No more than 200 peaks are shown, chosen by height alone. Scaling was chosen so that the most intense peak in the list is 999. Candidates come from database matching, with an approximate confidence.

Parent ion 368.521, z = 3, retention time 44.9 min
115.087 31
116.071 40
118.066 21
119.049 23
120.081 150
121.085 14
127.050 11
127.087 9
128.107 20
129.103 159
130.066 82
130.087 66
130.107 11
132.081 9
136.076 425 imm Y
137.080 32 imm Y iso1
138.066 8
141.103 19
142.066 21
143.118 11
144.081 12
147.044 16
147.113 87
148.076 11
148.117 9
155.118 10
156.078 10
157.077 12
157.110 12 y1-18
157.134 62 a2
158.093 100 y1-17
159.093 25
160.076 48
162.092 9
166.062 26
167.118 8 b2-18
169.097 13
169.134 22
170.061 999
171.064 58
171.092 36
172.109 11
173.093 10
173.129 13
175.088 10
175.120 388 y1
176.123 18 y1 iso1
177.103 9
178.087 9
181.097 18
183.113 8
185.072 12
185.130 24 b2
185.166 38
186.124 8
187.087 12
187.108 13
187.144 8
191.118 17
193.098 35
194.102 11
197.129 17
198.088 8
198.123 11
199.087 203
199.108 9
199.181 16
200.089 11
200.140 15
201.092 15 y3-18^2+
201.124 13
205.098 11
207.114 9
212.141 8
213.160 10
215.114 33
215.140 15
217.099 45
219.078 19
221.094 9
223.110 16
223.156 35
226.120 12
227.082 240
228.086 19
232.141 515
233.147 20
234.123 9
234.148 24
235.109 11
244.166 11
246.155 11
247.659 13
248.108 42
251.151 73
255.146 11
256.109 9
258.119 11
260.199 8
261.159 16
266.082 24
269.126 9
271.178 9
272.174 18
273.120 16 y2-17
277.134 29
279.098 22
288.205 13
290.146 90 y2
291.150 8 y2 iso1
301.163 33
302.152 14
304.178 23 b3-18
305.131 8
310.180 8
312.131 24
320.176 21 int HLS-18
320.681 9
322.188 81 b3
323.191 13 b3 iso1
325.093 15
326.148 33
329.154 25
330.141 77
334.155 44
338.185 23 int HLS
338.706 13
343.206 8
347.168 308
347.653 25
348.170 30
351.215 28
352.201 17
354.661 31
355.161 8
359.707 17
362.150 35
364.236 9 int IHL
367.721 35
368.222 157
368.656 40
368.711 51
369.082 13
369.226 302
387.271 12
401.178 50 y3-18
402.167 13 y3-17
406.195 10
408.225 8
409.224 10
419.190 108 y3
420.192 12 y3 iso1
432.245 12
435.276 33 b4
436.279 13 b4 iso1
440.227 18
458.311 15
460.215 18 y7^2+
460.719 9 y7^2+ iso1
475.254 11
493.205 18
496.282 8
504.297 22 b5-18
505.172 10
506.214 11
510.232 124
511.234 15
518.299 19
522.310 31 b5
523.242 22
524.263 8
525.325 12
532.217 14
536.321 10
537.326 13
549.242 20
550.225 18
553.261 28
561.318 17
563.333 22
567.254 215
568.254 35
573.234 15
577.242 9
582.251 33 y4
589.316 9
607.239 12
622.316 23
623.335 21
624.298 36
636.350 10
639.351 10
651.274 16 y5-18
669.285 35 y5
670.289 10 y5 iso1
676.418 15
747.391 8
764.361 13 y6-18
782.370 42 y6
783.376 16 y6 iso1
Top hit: AIHLSYEDR
How sure: 99%
Calculated monoisotopic mass: 1102.5407 Da
Matched intensity: 22%
Bond coverage: 7 of 8
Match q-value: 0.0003
Precursor neutral mass: 1102.541 Da
Residues the ladder does not order: A1-I2

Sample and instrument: The sample was sourced from Bombyx mori. Recorded for this sample: material: whole animal; time: pupa, day 3 post-pupation; stage: pupa. The protease used was trypsin. Setup: Orbitrap Exploris 480, HCD.